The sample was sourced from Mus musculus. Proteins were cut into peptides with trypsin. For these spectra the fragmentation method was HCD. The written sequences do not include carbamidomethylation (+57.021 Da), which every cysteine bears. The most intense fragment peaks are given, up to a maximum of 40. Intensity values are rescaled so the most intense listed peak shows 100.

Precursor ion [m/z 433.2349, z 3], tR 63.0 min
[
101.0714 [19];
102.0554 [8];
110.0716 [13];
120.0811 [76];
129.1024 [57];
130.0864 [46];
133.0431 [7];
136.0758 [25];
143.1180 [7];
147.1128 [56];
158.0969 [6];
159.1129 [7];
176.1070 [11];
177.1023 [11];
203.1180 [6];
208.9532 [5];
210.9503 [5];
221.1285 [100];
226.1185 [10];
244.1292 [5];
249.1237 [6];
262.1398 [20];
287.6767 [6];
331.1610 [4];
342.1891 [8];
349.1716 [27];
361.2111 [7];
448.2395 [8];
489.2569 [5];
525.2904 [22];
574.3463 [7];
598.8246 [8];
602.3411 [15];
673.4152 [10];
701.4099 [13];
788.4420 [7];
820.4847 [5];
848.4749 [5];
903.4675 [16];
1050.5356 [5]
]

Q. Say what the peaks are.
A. 147.11 (y1 +K); 262.14 (y2 +D); 349.17 (y3 +S); 448.24 (y4 +V); 525.29 (y9 2+); 598.82 (y10 2+ +F); 249.12 (b2 +TF); 129.10 (y1-H2O); 130.09 (y1-NH3); 244.13 (y2-H2O); 331.16 (y3-H2O); 221.13 (a2); 342.19 (int(GQR)); 489.26 (int(FGQR)); 101.07 (Q immonium); 120.08 (F immonium)

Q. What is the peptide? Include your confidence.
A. {"TFGQRFLVSDK": "99%"}